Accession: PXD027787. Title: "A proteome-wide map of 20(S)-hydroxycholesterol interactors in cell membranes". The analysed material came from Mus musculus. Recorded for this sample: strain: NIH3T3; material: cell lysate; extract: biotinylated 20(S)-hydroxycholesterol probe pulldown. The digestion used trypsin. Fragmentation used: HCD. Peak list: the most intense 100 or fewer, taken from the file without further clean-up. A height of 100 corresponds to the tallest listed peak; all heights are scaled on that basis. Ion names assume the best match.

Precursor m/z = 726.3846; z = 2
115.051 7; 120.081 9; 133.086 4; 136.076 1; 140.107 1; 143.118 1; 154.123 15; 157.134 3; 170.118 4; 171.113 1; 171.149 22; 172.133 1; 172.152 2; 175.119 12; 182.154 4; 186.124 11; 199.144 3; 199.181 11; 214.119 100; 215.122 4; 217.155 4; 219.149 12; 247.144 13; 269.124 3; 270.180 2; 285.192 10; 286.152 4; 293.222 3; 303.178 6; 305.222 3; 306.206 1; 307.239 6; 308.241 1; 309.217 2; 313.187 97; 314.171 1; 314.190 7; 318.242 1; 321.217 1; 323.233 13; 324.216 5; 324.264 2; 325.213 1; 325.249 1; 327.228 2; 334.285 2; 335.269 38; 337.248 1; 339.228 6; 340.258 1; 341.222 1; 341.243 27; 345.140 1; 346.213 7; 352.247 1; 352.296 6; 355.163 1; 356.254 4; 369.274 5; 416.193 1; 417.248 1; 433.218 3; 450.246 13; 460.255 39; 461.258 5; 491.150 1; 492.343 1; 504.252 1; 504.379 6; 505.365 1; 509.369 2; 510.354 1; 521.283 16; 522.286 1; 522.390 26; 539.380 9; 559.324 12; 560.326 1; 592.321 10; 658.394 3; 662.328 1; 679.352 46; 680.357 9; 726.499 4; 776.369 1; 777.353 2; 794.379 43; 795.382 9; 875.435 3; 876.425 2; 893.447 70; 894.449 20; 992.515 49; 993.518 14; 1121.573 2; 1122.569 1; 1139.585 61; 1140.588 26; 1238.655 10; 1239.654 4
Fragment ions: y1 +R at 175.12, y2 +Q at 303.18, y3 +F at 450.25, y4 +A at 521.28, y5 +A at 592.32, y6 +S at 679.35, y7 +D at 794.38, y8 +V at 893.45, y9 +V at 992.52, y10 +F at 1139.59, y11 +V at 1238.66, b1 +(carb)-A at 115.05, b2 +V at 214.12, b3 +V at 313.19, b4 +F at 460.26, b5 +V at 559.32, b6 +V at 658.39, y2-NH3 at 286.15, y3-NH3 at 433.22, y4-NH3 at 504.25, y6-NH3 at 662.33, y7-H2O at 776.37, y7-NH3 at 777.35, y8-H2O at 875.44, y8-NH3 at 876.43, y10-H2O at 1121.57, a2 at 186.12, a3 at 285.19, internal VV-CO at 171.15, internal VV at 199.14, internal VF-CO at 219.15, internal VF at 247.14, internal VVD at 314.17, internal DSAA at 345.14, internal VVF at 346.21, immonium F at 120.08, internal VV-CO 13C at 172.15, b2 13C at 215.12, b3 13C at 314.19, b4 13C at 461.26, y4 13C at 522.29, b5 13C at 560.33, y6 13C at 680.36, y7 13C at 795.38, y8 13C at 894.45, y9 13C at 993.52, y10-H2O 13C at 1122.57, y10 13C at 1140.59, y11 13C at 1239.65
Match: (carb)-AVVFVVDSAAFQR, highly likely, 90%
Molecular formula: C66H102N18O19
Calculated monoisotopic mass: 1450.7569 Da
Matched intensity: 77%
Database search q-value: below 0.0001
Neutral mass: 1450.755 Da